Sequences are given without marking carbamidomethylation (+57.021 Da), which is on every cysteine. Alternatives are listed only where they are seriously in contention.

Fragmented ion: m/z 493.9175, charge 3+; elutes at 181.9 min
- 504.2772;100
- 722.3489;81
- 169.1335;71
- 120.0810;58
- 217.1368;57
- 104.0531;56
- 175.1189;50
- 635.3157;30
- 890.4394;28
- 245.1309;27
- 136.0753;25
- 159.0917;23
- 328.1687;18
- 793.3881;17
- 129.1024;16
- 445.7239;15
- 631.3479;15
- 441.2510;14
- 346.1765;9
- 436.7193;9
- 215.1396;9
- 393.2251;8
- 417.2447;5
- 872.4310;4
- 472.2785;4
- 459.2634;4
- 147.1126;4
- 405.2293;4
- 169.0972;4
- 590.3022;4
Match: LMLTMPASMSLER [75%]; LMLTMPASMSIER [25%]
Peak assignments, assuming the first:
| m/z | ion |
|---|---|
| 175.1189 | y1 |
| 417.2447 | y3 |
| 504.2772 | y4 |
| 635.3157 | y5 |
| 722.3489 | y6 |
| 793.3881 | y7 |
| 890.4394 | y8 |
| 445.7239 | y8^2 |
| 245.1309 | b2 |
| 459.2634 | b4 |
| 590.3022 | b5 |
| 872.4310 | y8-H2O |
| 436.7193 | y8-H2O^2 |
| 441.2510 | b4-H2O |
| 217.1368 | a2 |
| 169.0972 | int PA |
| 215.1396 | int LT |
| 328.1687 | int MLT-H2O |
| 346.1765 | int MLT |
| 104.0531 | imm(M) |

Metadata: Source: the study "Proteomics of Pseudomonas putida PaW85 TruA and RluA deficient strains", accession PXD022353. Derived from Pseudomonas putida KT2440. The study asks how loss of the tRNA pseudouridine synthases TruA or RluA changes the proteome of Pseudomonas putida, in relation to an elevated mutation frequency. Wild-type, truA deletion and rluA deletion strains were grown in three independent cultures each to mid-log phase and compared by label-free whole-cell proteomics. Conditions of this sample: strain: PaW85 (KT2440 isogenic); material: whole cells; genotype: truA deletion; medium: M9 glucose + casamino acids; time: mid-log phase. The digest was prepared with trypsin. Instrument of acquisition: LTQ Orbitrap XL.